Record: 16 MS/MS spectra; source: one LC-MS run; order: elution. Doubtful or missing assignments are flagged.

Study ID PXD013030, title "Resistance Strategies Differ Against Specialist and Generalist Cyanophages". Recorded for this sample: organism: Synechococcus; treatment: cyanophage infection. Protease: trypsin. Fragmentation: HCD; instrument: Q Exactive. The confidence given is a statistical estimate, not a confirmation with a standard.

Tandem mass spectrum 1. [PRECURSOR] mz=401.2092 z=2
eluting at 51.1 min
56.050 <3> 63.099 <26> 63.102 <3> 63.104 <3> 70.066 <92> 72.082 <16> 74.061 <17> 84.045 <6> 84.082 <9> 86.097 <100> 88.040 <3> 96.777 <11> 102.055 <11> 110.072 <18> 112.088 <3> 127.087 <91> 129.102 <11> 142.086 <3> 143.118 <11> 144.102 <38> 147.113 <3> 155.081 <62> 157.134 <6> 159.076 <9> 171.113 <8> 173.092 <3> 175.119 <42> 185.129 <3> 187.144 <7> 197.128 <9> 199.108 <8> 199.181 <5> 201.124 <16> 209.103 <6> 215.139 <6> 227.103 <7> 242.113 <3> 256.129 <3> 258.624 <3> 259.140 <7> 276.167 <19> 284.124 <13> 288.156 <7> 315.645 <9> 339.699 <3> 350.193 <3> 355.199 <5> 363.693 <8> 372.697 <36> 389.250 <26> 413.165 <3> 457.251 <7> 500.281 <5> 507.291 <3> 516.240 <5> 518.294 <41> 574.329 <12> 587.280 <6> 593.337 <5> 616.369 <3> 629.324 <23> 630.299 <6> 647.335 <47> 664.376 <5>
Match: GPEEITR
Assignment confidence: confident, 99%
PTMs: none
Formula: C33H56N10O13
Precursor mass error: +1.3 ppm
Bond coverage: 6 of 6
Order not fixed by the main ion series: none
Fragment matches: Imm-P (70.066), Imm-T (74.061), Imm-E-18 (84.045), Imm-L/I (86.097), Imm-E (102.055), Imm-R-17 (112.088), a2 (127.087), b2 (155.081), y1 (175.119), internal IT-28 (187.144), internal IT-18 (197.128), internal PE-28 (199.108), internal IT (215.139), internal PE (227.103), a3 (256.129), y2-17 (259.140), y2 (276.167), b3 (284.124), y6-18(2+) (363.693), y6(2+) (372.697), y3 (389.250), b4 (413.165), y4-18 (500.281), y4 (518.294), y5-18 (629.324), y5 (647.335)

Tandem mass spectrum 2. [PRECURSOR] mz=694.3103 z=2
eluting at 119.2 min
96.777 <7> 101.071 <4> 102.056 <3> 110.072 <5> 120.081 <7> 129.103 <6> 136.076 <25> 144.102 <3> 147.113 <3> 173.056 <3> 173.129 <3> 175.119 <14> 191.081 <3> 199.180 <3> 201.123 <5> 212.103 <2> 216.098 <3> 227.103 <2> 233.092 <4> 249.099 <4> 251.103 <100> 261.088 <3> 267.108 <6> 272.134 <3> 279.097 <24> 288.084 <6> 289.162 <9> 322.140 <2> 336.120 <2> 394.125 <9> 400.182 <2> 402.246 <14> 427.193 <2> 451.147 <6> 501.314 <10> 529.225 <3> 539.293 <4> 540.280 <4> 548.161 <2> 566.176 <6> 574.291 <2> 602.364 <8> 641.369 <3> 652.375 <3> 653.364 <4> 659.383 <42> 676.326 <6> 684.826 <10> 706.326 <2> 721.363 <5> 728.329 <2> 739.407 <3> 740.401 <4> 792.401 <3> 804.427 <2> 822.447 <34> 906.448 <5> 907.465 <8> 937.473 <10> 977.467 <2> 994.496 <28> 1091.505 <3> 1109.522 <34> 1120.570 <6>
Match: DYDGDYGTVLNR
Assignment confidence: confident, 99%
PTMs: none
Formula: C59H86N16O23
Precursor mass error: +0.6 ppm
Bond coverage: 10 of 11
Order not fixed by the main ion series: D1-Y2
Fragment matches: Imm-Y (136.076), internal DG (173.056), internal TV-28 (173.129), y1 (175.119), internal TV (201.123), a2 (251.103), b2-18 (261.088), y2-17 (272.134), b2 (279.097), internal DGD (288.084), y2 (289.162), internal YGT (322.140), internal YDG (336.120), b3 (394.125), y3 (402.246), b4 (451.147), y4 (501.314), b5-18 (548.161), b5 (566.176), y5 (602.364), y6-18 (641.369), y6 (659.383), y7 (822.447), y8 (937.473), y9-17 (977.467), y9 (994.496), y10-18 (1091.505), y10 (1109.522)

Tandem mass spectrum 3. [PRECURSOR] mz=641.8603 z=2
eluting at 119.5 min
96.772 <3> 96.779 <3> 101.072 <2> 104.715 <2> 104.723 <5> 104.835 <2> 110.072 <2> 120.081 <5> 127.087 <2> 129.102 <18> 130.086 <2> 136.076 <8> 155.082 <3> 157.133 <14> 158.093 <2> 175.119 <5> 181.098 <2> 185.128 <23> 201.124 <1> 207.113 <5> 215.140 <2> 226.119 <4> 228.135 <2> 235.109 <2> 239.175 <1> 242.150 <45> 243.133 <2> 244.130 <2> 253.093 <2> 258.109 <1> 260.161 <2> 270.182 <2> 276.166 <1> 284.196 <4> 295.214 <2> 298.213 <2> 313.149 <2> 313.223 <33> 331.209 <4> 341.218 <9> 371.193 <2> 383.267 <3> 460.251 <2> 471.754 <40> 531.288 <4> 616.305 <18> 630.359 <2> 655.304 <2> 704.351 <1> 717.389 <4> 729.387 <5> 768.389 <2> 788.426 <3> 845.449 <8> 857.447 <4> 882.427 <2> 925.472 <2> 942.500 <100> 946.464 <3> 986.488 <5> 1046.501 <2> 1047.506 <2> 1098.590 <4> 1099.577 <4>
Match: ALGVPGASVAEGVR
Assignment confidence: confident, 99%
PTMs: none
Formula: C55H95N17O18
Precursor mass error: +1.5 ppm
Bond coverage: 11 of 13
Order not fixed by the main ion series: A1-L2, G12-V13
Fragment matches: internal PG-28 (127.087), internal PG (155.082), a2 (157.133), y1-17 (158.093), y1 (175.119), b2 (185.128), internal PGA (226.119), b3 (242.150), internal AEG (258.109), internal LGV (270.182), internal PGAS (313.149), a4 (313.223), y3 (331.209), b4 (341.218), y4 (460.251), y10(2+) (471.754), y5 (531.288), y6 (630.359), y7 (717.389), y8 (788.426), y9 (845.449), y10-17 (925.472), y10 (942.500), y12 (1098.590), y12 13C (1099.577)

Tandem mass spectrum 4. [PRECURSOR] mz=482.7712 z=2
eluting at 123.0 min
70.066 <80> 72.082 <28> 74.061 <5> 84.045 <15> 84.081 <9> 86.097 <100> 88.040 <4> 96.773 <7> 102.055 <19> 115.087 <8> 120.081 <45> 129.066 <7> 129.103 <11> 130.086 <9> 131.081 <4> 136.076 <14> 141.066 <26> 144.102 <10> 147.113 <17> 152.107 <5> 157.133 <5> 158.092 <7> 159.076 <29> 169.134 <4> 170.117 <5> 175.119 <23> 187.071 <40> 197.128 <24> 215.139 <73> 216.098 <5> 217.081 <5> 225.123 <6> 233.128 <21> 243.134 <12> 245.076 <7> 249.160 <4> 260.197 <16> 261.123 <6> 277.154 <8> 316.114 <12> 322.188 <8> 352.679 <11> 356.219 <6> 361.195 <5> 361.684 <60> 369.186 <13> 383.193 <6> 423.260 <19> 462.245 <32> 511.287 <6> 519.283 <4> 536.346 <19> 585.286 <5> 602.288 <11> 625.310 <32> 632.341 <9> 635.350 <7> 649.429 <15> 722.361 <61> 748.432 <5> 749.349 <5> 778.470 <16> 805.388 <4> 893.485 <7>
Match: ADEILYLK
Assignment confidence: confident, 99%
PTMs: none
Formula: C45H73N9O14
Precursor mass error: +0.2 ppm
Bond coverage: 6 of 7
Order not fixed by the main ion series: A1-D2
Fragment matches: Imm-E-18 (84.045), Imm-K-17 (84.081), Imm-L/I (86.097), Imm-D (88.040), Imm-E (102.055), y1-18 (129.103), y1-17 (130.086), Imm-Y (136.076), y1 (147.113), a2 (159.076), b2 (187.071), y2 (260.197), b3 (316.114), internal EIL (356.219), y3 (423.260), internal EILY (519.283), y4 (536.346), y5 (649.429), y6 (778.470)

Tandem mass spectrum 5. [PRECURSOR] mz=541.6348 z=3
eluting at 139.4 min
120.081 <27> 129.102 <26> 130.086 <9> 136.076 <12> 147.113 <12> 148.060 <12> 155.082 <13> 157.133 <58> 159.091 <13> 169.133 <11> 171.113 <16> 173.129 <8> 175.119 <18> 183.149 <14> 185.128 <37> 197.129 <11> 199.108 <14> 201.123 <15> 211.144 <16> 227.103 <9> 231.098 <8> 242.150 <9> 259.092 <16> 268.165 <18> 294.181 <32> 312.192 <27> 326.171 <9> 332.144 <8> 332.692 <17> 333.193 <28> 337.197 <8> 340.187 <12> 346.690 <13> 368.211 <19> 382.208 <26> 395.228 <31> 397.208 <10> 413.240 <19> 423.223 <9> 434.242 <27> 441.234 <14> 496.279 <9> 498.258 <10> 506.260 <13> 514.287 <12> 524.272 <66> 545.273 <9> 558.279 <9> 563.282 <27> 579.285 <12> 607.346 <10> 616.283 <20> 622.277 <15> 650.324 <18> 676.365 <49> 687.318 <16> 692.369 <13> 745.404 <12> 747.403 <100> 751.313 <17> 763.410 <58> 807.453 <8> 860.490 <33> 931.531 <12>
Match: KHSPELAIALETWK
Assignment confidence: confident, 99%
PTMs: none
Formula: C75H119N19O21
Precursor mass error: -0.1 ppm
Bond coverage: 9 of 13
Order not fixed by the main ion series: K1-E5
Fragment matches: y1-18 (129.102), y1-17 (130.086), y1 (147.113), Imm-W (159.091), y2 (333.193), internal PEL (340.187), b6(2+) (346.690), b7(2+) (382.208), y3 (434.242), y4-18 (545.273), y4 (563.282), b5 (579.285), y5 (676.365), b6 (692.369), b7-18 (745.404), y6 (747.403), b7 (763.410), y7 (860.490), y8 (931.531)

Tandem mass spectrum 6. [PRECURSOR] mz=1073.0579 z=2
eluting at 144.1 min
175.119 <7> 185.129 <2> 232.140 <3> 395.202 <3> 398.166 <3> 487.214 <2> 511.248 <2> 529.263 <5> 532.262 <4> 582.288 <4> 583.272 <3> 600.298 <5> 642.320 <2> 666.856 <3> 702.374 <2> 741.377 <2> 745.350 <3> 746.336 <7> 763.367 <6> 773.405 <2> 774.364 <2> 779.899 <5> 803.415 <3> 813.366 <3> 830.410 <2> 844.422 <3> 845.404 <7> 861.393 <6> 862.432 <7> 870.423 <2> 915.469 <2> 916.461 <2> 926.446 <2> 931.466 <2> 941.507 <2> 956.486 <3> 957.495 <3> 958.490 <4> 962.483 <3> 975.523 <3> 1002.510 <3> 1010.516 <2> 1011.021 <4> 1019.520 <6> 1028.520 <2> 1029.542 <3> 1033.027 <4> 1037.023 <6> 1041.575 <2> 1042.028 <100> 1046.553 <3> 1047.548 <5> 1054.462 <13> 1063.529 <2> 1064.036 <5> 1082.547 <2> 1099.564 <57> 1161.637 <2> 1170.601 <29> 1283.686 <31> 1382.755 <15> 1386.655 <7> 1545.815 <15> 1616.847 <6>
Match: AIENTAYIIAPAQTGVHYGR
Assignment confidence: fairly confident, 90%
PTMs: none
Formula: C96H149N27O29
Precursor mass error: -0.1 ppm
Bond coverage: 9 of 19
Order not fixed by the main ion series: A1-I2, N4-T5, I8-V16
Fragment matches: y1 (175.119), b2 (185.129), y2 (232.140), y3 (395.202), b5-18 (511.248), b5 (529.263), y4 (532.262), b6-18 (582.288), b6-17 (583.272), b6 (600.298), b7-18 (745.350), b7-17 (746.336), b7 (763.367), y14(2+) (773.405), y17(2+) (916.461), b18(2+) (957.495), y19-18(2+) (1028.520), p-18(2+) (1064.036), y13 (1382.755), y14 (1545.815), y15 (1616.847)

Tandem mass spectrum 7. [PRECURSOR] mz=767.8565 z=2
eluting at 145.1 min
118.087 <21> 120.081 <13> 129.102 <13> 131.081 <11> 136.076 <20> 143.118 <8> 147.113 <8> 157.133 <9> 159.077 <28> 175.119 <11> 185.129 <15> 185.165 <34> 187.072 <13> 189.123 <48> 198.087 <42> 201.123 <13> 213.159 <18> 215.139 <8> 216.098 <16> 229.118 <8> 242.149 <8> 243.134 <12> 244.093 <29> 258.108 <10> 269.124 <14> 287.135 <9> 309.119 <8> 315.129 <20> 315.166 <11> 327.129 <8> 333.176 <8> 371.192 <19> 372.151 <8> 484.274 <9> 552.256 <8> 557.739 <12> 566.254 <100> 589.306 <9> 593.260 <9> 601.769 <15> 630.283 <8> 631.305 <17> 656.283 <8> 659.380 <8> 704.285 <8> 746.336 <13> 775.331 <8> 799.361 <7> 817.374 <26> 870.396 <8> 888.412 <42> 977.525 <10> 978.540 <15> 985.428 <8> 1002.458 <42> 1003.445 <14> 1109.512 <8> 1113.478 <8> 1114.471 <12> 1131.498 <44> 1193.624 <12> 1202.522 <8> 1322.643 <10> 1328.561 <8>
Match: LAGELM[+15.9949]DAANEAGSAV
Assignment confidence: confident, 99%
PTMs: oxidation on M6
Formula: C62H103N17O26S
Precursor mass error: +0.2 ppm
Bond coverage: 13 of 15
Order not fixed by the main ion series: L1-A2, G13-S14
Fragment matches: y1 (118.087), a2 (157.133), b2 (185.129), y2 (189.123), internal AGS-18 (198.087), internal AGS (216.098), b3 (242.149), internal AGE (258.108), internal AGSA (287.135), internal ANE (315.129), y4-18 (315.166), y4 (333.176), b4 (371.192), internal DAAN (372.151), b5 (484.274), b6 (631.305), b7 (746.336), b8-18 (799.361), b8 (817.374), b9-18 (870.396), b9 (888.412), b10-17 (985.428), b10 (1002.458), b10 13C (1003.445), b11-18 (1113.478), b11-17 (1114.471), b11 (1131.498), b12 (1202.522)

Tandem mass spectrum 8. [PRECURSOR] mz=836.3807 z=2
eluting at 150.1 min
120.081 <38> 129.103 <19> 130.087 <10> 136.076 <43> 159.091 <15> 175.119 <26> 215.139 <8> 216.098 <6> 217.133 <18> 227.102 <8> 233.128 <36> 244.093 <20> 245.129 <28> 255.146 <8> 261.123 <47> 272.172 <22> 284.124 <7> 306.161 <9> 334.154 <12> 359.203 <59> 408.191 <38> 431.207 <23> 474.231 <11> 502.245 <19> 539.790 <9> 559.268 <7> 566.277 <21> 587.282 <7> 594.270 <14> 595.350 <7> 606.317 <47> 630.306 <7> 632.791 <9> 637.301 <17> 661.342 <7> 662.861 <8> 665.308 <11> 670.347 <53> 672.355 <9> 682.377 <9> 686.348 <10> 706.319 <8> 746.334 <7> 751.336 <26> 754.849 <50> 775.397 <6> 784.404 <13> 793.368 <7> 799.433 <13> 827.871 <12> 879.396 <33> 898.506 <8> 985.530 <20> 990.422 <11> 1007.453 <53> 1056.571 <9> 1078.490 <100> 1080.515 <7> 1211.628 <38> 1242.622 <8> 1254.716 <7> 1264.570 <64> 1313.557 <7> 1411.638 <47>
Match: YPFWAQQNYDSPR
Assignment confidence: confident, 99%
PTMs: none
Formula: C78H102N20O22
Precursor mass error: -0.5 ppm
Bond coverage: 11 of 12
Order not fixed by the main ion series: N8-Y9
Fragment matches: Imm-F (120.081), Imm-Y (136.076), Imm-W (159.091), y1 (175.119), internal PF-28 (217.133), a2 (233.128), internal PF (245.129), y2-17 (255.146), b2 (261.123), y2 (272.172), internal FW-28 (306.161), internal FW (334.154), y3 (359.203), b3 (408.191), internal PFW (431.207), y4 (474.231), internal PFWA (502.245), a4 (566.277), b4 (594.270), internal PFWAQ (630.306), y10(2+) (632.791), b5 (665.308), y11(2+) (706.319), y12-17(2+) (746.334), y6 (751.336), y12(2+) (754.849), b6 (793.368), p-17(2+) (827.871), y7 (879.396), y8-17 (990.422), y8 (1007.453), y9 (1078.490), y10 (1264.570), b10 (1313.557), y11 (1411.638)

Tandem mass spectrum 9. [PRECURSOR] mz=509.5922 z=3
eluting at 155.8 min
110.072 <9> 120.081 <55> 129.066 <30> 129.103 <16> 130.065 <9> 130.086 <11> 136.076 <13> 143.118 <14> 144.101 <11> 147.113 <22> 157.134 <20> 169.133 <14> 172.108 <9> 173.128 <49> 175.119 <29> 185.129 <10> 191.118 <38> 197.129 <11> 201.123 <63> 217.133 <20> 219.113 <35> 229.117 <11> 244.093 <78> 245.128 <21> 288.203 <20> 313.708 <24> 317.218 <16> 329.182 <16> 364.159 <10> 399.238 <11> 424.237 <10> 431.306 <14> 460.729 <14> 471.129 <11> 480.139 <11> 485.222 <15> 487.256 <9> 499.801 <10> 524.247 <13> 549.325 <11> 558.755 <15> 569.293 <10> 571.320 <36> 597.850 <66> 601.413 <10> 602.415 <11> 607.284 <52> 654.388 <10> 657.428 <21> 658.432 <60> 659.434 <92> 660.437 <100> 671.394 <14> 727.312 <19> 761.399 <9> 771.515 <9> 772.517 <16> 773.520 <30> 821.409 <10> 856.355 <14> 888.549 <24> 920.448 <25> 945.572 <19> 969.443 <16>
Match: SLIPFLEHDDANR
Assignment confidence: confident, 99%
PTMs: none
Formula: C67H103N19O22
Precursor mass error: +1.5 ppm
Bond coverage: 7 of 12
Order not fixed by the main ion series: S1-L2, H8-N12
Fragment matches: Imm-H (110.072), Imm-F (120.081), a2 (173.128), y1 (175.119), b2 (201.123), y6(2+) (364.159), y8(2+) (485.222), internal PFLE (487.256), y9(2+) (558.755), y10(2+) (607.284), y6 (727.312), y7 (856.355), y8 (969.443)

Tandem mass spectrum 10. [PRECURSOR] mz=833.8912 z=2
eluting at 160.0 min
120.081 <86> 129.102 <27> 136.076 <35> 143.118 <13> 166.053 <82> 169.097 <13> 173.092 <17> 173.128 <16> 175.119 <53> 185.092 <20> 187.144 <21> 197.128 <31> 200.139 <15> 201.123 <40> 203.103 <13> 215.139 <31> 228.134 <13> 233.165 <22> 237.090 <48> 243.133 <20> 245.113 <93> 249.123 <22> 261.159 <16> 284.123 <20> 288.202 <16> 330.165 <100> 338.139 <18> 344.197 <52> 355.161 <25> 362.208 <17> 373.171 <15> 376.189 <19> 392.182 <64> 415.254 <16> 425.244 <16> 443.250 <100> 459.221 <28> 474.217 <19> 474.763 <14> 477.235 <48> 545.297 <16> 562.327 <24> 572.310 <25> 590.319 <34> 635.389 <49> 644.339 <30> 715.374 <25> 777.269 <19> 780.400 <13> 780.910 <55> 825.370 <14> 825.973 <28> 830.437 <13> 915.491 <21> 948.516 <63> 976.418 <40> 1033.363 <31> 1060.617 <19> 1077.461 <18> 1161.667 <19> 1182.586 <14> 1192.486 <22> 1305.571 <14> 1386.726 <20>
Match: LTFLDTPGHEAFTAM[+15.9949]
Assignment confidence: tentative, 50%
Next best: ITFLDTPGHEAFTAM[+15.9949] - tentative, 50%
I/L variants: identical fragment masses.
Fragment matches for the leading candidate: Imm-F (120.081), y1 (166.053), y2-64 (173.092), a2 (187.144), b2-18 (197.128), b2 (215.139), y2 (237.090), internal LDT (330.165), y3 (338.139), b3-18 (344.197), b3 (362.208), internal FLD (376.189), internal TFLD (477.235), a5 (562.327), b5-18 (572.310), b5 (590.319), p-17(2+) (825.370), y9 (976.418), y10 (1077.461), b11 (1182.586), y11 (1192.486), y12 (1305.571)

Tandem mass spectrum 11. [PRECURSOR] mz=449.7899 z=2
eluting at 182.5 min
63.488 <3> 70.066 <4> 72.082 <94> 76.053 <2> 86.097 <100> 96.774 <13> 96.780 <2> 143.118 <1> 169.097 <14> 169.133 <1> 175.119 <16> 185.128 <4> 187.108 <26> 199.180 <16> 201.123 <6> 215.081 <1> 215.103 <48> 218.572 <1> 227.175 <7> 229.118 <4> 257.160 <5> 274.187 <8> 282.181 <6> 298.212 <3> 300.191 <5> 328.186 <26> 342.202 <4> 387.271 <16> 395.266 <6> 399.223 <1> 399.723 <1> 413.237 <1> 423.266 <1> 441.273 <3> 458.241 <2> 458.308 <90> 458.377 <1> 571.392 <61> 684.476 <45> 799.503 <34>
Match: DLVLAIVR
Assignment confidence: confident, 99%
PTMs: none
Formula: C41H75N11O11
Precursor mass error: +0.6 ppm
Bond coverage: 6 of 7
Order not fixed by the main ion series: D1-L2
Fragment matches: Imm-V (72.082), Imm-L/I (86.097), y1 (175.119), internal LA (185.128), a2 (201.123), b2 (229.118), y2-17 (257.160), y2 (274.187), internal LAI (298.212), a3 (300.191), b3 (328.186), y3 (387.271), b4 (441.273), y4 (458.308), y5 (571.392)

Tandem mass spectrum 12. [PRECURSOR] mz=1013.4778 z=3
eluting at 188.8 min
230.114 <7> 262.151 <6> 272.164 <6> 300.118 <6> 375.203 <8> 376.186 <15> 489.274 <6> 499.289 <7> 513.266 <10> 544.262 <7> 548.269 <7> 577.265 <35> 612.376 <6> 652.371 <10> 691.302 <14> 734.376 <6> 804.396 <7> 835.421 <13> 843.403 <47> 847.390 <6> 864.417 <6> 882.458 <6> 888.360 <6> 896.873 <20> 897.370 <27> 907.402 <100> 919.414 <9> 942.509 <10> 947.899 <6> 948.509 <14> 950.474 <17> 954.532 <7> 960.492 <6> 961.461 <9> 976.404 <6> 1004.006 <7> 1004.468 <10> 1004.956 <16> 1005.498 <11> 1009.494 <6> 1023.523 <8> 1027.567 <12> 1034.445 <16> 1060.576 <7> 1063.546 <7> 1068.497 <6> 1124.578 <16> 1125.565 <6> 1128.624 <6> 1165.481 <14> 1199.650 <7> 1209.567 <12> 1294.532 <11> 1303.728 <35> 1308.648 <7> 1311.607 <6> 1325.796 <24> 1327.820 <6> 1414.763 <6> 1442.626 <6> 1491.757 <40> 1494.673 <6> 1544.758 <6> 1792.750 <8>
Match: GLTQVLSTATLGTPSDAQEMDDLNP[+15.9949]STEK at M+3
Assignment confidence: leaning, 80%
Fragment matches: b3 (272.164), internal PSD (300.118), b5 (499.289), y5 (577.265), b6 (612.376), y6 (691.302), y7 (804.396), y16-17(2+) (888.360), y16(2+) (896.873), y16(2+) 13C (897.370), y8 (919.414), b10-18 (954.532), y9 (1034.445), b12-18 (1124.578), b12-17 (1125.565), y10 (1165.481), y11 (1294.532), y16 (1792.750)

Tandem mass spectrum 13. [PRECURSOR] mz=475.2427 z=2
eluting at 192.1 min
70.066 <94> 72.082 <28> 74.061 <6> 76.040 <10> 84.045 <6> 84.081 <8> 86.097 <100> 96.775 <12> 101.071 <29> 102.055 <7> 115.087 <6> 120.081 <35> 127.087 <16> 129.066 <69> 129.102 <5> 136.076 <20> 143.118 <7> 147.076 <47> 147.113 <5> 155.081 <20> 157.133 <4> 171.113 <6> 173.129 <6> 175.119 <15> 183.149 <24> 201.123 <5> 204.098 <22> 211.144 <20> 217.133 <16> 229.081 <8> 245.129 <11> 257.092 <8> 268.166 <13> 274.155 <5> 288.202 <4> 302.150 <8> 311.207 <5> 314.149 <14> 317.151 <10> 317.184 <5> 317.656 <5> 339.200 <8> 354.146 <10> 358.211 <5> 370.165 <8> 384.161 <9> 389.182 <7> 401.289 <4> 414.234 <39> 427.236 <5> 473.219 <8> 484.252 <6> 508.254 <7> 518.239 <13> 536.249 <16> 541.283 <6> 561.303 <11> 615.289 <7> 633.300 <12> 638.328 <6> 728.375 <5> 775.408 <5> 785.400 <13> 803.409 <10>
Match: GPFSFPLGAG
Assignment confidence: confident, 99%
PTMs: none
Formula: C46H64N10O12
Precursor mass error: +0.3 ppm
Bond coverage: 8 of 9
Order not fixed by the main ion series: G1-P2
Fragment matches: Imm-P (70.066), y1 (76.040), Imm-L/I (86.097), Imm-F (120.081), a2 (127.087), y2-18 (129.066), internal LG-28 (143.118), y2 (147.076), b2 (155.081), internal LG (171.113), internal PL-28 (183.149), y3 (204.098), internal PL (211.144), internal PF-28 (217.133), internal PF (245.129), internal PLG (268.166), a3 (274.155), b3 (302.150), y4 (317.184), internal PLGA (339.200), internal FPL (358.211), b4 (389.182), y5 (414.234), a5 (508.254), b5-18 (518.239), b5 (536.249), y6 (561.303), b6-18 (615.289), b6 (633.300), b7-18 (728.375), a8 (775.408), b8-18 (785.400), b8 (803.409)

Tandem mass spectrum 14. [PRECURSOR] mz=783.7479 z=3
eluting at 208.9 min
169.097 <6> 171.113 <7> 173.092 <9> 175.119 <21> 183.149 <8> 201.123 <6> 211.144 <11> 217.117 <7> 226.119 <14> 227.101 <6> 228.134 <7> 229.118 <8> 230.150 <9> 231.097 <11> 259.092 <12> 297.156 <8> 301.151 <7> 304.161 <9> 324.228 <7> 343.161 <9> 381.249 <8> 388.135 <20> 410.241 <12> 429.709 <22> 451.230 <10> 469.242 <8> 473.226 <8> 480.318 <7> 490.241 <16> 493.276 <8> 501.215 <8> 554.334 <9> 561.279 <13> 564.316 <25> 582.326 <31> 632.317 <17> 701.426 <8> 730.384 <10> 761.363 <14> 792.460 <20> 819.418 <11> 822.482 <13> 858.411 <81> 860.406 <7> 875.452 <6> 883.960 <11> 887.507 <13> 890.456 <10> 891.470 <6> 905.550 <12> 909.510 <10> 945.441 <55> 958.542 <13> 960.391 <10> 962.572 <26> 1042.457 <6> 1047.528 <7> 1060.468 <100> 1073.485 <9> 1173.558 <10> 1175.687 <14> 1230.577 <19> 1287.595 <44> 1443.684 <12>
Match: ATAGPALPLIGVGGIDSPEAAWER at M+1
Assignment confidence: confident, 99%
PTMs: none
Formula: C105H166N28O33
Bond coverage: 19 of 23
Order not fixed by the main ion series: A1-T2, A3-G4, P5-A6, P8-L9
Fragment matches: internal PA (169.097), internal IG (171.113), b2 (173.092), y1 (175.119), internal LP-28 (183.149), internal ID-28 (201.123), internal LP (211.144), b3-18 (226.119), internal PE (227.101), internal GGI (228.134), internal ID (229.118), internal AGPA (297.156), b4 (301.151), y2 (304.161), internal LPL (324.228), internal GGID (343.161), internal PLIG (381.249), y7(2+) (429.709), b6-18 (451.230), b6 (469.242), y8(2+) (473.226), internal PLIGV (480.318), y3 (490.241), a7 (554.334), y4 (561.279), b7-18 (564.316), b7 (582.326), y5 (632.317), y6 (761.363), b9 (792.460), y7 (858.411), y17-17(2+) (875.452), y17(2+) (883.960), b10 (905.550), y8 (945.441), b11 (962.572), y9-18 (1042.457), y9 (1060.468), y10 (1173.558), b14 (1175.687), y11 (1230.577), y12 (1287.595), y14 (1443.684)

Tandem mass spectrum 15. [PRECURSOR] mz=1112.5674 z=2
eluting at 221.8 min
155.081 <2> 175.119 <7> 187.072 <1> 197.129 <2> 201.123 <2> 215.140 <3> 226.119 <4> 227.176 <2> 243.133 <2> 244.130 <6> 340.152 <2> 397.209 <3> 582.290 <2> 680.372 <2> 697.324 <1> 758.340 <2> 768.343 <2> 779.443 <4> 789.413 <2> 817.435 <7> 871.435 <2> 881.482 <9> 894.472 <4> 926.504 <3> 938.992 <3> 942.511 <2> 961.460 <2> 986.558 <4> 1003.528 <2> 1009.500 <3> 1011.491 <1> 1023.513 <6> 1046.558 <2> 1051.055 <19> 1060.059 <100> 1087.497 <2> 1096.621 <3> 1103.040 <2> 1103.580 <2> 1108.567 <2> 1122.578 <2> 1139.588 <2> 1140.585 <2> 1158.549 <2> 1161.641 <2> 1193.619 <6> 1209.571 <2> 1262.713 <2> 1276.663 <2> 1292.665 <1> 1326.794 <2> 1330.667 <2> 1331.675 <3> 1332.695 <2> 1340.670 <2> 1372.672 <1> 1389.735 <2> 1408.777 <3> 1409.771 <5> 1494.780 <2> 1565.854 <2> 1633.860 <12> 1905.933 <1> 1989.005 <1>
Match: EIDKPFLM[+57.0215]AVEDVFSITGR
Assignment confidence: doubtful, 35%
Fragment matches: y1 (175.119), a2 (215.140), b2 (243.133), b3-18 (340.152), y6 (680.372), y7 (779.443), y8 (894.472), y9 (1023.513), p-18(2+) (1103.580), y10 (1122.578), y11 (1193.619), b11 (1330.667), y13 (1494.780)

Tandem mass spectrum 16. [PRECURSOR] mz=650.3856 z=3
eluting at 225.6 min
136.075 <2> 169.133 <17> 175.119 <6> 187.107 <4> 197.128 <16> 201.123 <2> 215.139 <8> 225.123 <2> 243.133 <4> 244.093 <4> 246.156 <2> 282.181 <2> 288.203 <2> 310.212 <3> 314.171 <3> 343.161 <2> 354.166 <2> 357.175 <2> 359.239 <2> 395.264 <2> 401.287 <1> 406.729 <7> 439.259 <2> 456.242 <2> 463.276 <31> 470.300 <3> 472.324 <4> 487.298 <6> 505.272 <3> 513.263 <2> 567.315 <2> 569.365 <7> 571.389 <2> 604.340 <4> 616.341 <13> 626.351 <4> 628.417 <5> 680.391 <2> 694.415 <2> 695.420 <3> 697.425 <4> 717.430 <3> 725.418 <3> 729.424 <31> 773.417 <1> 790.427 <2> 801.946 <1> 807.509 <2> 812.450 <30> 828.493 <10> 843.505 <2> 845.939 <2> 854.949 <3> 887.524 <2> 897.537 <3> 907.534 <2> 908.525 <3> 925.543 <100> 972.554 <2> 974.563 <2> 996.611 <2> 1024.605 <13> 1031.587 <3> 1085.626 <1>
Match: K[+58.0055]IGLVQDLVPVLEQIAR
Assignment confidence: leaning, 70%
Fragment matches: internal VP-28 (169.133), y1 (175.119), internal VP (197.128), internal LE-28 (215.139), internal LE-18 (225.123), internal LE (243.133), internal QD (244.093), y2 (246.156), b2-18 (282.181), internal LVP (310.212), internal VQD (343.161), internal QDL (357.175), y3 (359.239), b7(2+) (406.729), internal PVLE (439.259), internal LVQD (456.242), b4 (470.300), y4 (487.298), internal PVLEQ (567.315), b5 (569.365), y5 (616.341), b6-17 (680.391), b6 (697.425), y6 (729.424), b7 (812.450), y7 (828.493), a8 (897.537), b8 (925.543), a9 (996.611), b9 (1024.605)